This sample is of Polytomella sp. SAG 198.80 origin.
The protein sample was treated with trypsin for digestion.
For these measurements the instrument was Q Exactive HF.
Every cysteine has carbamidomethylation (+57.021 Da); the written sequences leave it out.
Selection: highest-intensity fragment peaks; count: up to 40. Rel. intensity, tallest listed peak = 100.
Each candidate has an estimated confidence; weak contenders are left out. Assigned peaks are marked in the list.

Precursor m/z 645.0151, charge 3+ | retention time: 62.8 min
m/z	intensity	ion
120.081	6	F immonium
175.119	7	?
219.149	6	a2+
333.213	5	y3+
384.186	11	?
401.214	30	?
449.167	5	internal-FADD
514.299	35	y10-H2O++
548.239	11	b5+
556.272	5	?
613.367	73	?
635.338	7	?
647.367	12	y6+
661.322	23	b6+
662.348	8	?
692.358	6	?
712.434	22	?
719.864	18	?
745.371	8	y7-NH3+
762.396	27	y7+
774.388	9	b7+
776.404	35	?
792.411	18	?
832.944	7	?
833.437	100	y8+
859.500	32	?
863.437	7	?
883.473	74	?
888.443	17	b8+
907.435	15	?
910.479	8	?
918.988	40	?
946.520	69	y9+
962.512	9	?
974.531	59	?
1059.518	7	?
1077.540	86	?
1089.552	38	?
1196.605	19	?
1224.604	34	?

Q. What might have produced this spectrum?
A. VFADDILNVLADNSLSVK
Probability correct: 99%
Not ruled out: -

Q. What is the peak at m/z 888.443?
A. The identity of the m/z 888.443 peak is b8+: the first 8 residues (VFADDILN), charge 1+.

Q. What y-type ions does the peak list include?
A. y3, y6, y7, y8 and y9.